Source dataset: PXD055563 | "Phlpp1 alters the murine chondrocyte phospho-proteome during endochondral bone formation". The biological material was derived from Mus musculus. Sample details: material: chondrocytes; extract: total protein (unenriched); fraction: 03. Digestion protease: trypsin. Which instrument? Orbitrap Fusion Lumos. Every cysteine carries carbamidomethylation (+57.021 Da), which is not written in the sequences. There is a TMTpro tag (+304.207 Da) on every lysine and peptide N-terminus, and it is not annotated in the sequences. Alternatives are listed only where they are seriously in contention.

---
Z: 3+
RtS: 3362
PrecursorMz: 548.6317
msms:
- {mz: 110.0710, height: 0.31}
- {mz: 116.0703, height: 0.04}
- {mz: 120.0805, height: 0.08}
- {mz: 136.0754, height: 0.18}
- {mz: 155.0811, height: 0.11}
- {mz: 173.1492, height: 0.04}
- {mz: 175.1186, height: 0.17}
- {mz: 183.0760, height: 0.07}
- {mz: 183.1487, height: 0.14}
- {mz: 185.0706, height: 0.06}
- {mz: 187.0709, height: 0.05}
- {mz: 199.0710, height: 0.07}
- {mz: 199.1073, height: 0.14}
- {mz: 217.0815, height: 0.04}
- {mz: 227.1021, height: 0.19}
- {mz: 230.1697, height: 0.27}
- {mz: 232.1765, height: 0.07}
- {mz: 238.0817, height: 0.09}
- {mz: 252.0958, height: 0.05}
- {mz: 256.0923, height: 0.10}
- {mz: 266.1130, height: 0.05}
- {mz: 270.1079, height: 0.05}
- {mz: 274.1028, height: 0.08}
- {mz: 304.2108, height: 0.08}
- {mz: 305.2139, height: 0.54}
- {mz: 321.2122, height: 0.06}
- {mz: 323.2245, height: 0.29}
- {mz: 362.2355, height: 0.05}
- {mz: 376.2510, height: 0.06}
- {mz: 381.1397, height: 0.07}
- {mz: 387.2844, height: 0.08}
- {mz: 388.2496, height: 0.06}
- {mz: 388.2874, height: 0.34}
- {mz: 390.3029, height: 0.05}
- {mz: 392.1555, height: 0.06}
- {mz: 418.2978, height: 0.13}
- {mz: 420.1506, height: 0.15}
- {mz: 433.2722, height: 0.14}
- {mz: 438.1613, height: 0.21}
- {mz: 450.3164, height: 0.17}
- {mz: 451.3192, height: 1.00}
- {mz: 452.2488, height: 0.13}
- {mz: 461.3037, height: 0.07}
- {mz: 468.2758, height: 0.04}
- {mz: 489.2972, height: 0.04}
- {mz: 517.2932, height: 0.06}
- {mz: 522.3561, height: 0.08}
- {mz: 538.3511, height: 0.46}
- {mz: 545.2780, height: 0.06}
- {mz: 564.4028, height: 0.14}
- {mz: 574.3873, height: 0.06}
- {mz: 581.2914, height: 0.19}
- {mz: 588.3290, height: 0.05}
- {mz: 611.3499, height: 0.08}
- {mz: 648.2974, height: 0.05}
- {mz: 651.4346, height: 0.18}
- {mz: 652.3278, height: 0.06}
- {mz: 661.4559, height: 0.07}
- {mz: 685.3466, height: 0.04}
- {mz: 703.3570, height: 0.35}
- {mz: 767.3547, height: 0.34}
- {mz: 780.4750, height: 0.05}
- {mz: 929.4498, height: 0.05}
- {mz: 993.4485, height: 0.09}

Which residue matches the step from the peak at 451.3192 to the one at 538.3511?
For a gap of 87.0319, the match is serine (S), with residue mass 87.0320.

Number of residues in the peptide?
The peptide has 9 residues.

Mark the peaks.
305.2139 (tag ion); 451.3192 (y1); 452.2488 (b1); 517.2932 (b2-CH4SO); 538.3511 (y2); 581.2914 (b2); 588.3290 (b3-CH4SO); 651.4346 (y3); 652.3278 (b3); 703.3570 (b4-CH4SO); 767.3547 (b4); 780.4750 (y4); 929.4498 (b6-CH4SO); 993.4485 (b6)

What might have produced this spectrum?
M(ox)EADPELSK
Conf.: confident
Competing matches: none in contention

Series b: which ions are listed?
b1, b2, b3, b4 and b6.